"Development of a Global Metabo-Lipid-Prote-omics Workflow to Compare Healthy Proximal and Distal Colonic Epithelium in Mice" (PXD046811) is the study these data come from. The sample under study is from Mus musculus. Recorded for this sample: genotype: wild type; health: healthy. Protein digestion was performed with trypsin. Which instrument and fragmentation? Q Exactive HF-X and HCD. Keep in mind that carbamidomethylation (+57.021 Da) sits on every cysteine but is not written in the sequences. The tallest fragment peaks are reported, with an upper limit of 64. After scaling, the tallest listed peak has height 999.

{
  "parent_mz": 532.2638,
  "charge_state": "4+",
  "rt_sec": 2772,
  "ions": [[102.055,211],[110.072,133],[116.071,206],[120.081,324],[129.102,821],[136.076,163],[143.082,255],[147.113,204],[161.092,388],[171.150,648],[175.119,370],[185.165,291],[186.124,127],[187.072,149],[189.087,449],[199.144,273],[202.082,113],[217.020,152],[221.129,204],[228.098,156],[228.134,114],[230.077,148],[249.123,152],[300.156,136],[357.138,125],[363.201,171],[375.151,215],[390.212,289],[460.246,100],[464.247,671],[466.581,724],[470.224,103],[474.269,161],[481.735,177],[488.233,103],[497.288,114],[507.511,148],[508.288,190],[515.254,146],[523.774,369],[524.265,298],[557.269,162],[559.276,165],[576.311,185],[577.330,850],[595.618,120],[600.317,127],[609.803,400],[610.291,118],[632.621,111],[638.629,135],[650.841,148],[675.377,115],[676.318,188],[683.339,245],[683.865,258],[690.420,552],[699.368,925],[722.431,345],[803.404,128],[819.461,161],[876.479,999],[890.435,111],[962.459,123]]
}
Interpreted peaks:
ion	m/z
y1 +R	175.119
y8	962.459
y8 2+	481.735
y15 3+	595.618
y16 3+ +E	638.629
y17 3+ +L	676.318
a2	185.165
Imm-E	102.055
Imm-H	110.072
Imm-Y	136.076
Candidate: VLEAGEKHYHPSCALCVR
Chance of being right: 0.70
Also possible: other (0.30)
Apparently also in the isolation window: STGELLTTSR, charge 2, m/z 532.78; its peaks: b2 189.087, y3 363.201, b4 375.151, y4 464.247, b5 488.233, y5 577.330, y6 690.420, y7 819.461, y8 876.479